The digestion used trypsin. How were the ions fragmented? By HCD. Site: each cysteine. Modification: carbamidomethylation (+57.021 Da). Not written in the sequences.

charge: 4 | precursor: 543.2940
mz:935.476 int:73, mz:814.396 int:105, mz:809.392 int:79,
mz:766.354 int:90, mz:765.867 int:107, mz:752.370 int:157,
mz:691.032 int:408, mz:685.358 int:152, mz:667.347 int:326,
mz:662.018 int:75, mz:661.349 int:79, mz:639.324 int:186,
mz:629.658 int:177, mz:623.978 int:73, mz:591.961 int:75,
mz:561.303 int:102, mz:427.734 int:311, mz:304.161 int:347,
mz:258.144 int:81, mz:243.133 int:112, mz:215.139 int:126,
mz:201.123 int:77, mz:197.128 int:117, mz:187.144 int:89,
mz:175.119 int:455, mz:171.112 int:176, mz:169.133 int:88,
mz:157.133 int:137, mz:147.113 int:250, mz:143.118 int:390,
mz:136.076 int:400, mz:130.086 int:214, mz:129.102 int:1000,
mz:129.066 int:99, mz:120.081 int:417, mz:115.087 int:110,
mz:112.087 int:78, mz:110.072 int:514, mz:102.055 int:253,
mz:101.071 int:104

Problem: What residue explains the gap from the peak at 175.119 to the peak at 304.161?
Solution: With a residue mass of 129.043, glutamate (E) matches the gap of 129.042.

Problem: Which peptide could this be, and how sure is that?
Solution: VAILRNPEFFEHRKEER (firm, 99%)

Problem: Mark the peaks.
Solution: 175.119 = y1; 304.161 = y2; 561.303 = y4; 427.734 = y6²⁺; 639.324 = y9²⁺; 752.370 = y11²⁺; 809.392 = y12²⁺; 591.961 = y13³⁺; 629.658 = y14³⁺; 667.347 = y15³⁺; 691.032 = y16³⁺; 171.112 = b2; 935.476 = y14-NH3²⁺; 143.118 = a2; 258.144 = KE internal; 102.055 = Imm-E; 110.072 = Imm-H; 112.087 = Imm-R-NH3; 120.081 = Imm-F